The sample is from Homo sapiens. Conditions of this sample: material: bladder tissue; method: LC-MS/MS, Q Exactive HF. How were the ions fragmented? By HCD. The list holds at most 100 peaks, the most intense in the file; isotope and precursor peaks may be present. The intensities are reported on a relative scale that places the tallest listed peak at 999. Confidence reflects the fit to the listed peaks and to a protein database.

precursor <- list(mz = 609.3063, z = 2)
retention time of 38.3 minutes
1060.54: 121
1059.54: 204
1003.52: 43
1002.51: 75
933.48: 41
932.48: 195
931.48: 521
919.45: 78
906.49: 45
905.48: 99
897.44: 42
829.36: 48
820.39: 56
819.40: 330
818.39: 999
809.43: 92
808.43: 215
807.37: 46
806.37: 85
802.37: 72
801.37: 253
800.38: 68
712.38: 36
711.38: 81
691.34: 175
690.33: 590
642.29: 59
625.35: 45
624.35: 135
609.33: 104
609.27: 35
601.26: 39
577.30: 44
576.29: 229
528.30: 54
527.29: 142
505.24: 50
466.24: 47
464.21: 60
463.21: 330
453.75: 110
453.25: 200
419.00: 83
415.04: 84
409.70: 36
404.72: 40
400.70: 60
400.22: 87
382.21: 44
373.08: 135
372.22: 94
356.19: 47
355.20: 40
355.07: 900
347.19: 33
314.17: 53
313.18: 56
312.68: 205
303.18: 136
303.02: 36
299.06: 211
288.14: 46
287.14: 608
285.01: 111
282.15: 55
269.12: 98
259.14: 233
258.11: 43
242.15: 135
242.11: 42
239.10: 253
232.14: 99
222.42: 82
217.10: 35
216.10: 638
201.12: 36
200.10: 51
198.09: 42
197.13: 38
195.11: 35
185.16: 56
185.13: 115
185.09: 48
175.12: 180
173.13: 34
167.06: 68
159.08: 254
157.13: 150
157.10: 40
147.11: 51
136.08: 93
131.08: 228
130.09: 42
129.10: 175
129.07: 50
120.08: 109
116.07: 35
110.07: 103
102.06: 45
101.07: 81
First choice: SAGAIQNLC(cam)AGR
Assignment confidence: very high
Formula: C48H84N18O17S
Calculated mass: 1216.5983 Da
Precursor error: -0.2 ppm
Intensity explained: 59%
Protein: Catenin delta-1 (CTNND1, O60716)
Location: 684-695
Protein's organism: Homo sapiens
Stretches of unproven order: S1-A2
Peak labels:
| m/z | ion |
|---|---|
| 101.07 | Q immonium |
| 129.07 | internal AG |
| 131.08 | a2 |
| 157.13 | internal AI-CO |
| 159.08 | b2 |
| 175.12 | y1 |
| 185.13 | internal AI |
| 198.09 | b3-H2O |
| 200.10 | internal AGA |
| 216.10 | b3 |
| 217.10 | b3 13C |
| 232.14 | y2 |
| 242.15 | internal IQ |
| 259.14 | a4 |
| 269.12 | b4-H2O |
| 287.14 | b4 |
| 288.14 | b4 13C |
| 303.18 | y3 |
| 356.19 | internal IQN |
| 372.22 | a5 |
| 382.21 | b5-H2O |
| 400.22 | b5 |
| 409.70 | y7++ |
| 463.21 | y4 |
| 464.21 | y4 13C |
| 466.24 | y8++ |
| 576.29 | y5 |
| 577.30 | y5 13C |
| 690.33 | y6 |
| 691.34 | y6 13C |
| 801.37 | y7-NH3 |
| 802.37 | y7-NH3 13C |
| 818.39 | y7 |
| 819.40 | y7 13C |
| 820.39 | y7 13C2 |
| 931.48 | y8 |
| 932.48 | y8 13C |
| 933.48 | y8 13C2 |
| 1002.51 | y9 |
| 1003.52 | y9 13C |
| 1059.54 | y10 |
| 1060.54 | y10 13C |